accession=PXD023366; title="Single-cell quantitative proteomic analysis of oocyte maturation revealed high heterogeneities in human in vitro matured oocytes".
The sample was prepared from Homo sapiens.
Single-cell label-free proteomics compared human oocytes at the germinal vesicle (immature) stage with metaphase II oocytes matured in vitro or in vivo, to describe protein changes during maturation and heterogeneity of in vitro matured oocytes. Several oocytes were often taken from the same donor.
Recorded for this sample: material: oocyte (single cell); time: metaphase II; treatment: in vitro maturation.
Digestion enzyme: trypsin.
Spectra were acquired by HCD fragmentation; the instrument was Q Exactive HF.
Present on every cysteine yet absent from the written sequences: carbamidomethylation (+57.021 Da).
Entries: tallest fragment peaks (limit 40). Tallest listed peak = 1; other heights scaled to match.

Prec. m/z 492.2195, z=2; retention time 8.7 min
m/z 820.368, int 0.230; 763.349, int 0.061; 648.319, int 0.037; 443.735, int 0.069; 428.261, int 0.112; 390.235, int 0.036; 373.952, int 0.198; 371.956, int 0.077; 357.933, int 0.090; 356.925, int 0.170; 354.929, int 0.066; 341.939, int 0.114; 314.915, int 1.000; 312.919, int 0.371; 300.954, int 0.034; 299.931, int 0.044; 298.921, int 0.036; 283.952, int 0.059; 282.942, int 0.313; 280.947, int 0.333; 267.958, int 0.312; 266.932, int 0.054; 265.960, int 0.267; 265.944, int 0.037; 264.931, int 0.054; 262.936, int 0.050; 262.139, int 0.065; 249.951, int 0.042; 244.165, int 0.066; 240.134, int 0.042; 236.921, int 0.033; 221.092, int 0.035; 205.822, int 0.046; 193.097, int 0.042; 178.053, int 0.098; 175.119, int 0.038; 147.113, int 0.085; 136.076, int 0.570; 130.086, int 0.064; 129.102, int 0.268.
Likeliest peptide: YGDEEKDK, very likely
Chemical formula: C41H62N10O18
Monoisotopic mass: 982.4244 Da
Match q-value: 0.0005
Protein match: Calreticulin (CALR, P27797)
Measured neutral mass: 982.424 Da
Residues whose order the peaks leave open: none
Marked peaks:
129.10,y(1)-H2O
130.09,y(1)-NH3
136.08,Imm-Y
147.11,y(1)
193.10,a(2)
221.09,b(2)
262.14,y(2)
390.24,y(3)
648.32,y(5)
763.35,y(6)
820.37,y(7)